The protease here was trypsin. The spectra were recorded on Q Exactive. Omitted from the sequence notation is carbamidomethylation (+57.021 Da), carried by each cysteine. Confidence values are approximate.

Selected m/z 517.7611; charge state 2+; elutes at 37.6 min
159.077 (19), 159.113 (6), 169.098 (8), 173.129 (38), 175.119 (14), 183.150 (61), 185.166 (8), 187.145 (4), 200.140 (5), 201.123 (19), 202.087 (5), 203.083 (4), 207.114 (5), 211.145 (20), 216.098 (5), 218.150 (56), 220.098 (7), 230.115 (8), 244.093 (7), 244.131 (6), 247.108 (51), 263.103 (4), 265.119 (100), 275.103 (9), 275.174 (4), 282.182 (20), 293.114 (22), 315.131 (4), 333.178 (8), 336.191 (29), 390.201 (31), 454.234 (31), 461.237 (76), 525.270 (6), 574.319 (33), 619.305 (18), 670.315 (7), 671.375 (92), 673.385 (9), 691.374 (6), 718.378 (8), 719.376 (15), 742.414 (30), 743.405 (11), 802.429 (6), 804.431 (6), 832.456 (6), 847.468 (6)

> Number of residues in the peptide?
The peptide is 10 residues long.

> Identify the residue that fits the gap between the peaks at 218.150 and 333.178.
Gap 115.028: aspartate (D), residue mass 115.027.

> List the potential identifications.
EYAPIAGDAK [very high]

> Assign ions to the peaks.
int AP at 169.10 | int PI-CO at 183.15 | y(2)-H2O at 200.14 | y(2)-NH3 at 201.12 | int PI at 211.15 | y(2) at 218.15 | int AGD at 244.09 | a(2) at 265.12 | b(2)-H2O at 275.10 | int API at 282.18 | b(2) at 293.11 | int AGDA at 315.13 | y(3) at 333.18 | y(7) 2+ at 336.19 | y(4) at 390.20 | int PIAGD at 454.23 | y(5) at 461.24 | int PIAGDA at 525.27 | y(6) at 574.32 | y(7) at 671.38 | y(8) at 742.41

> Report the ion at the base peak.
The signal at m/z 265.119 is annotated a(2): the first 2 residues (EY), charge 1+, minus CO.

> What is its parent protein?
aspartate transaminase (AAT2, B8BQR8, Thalassiosira pseudonana), residues 78 to 87.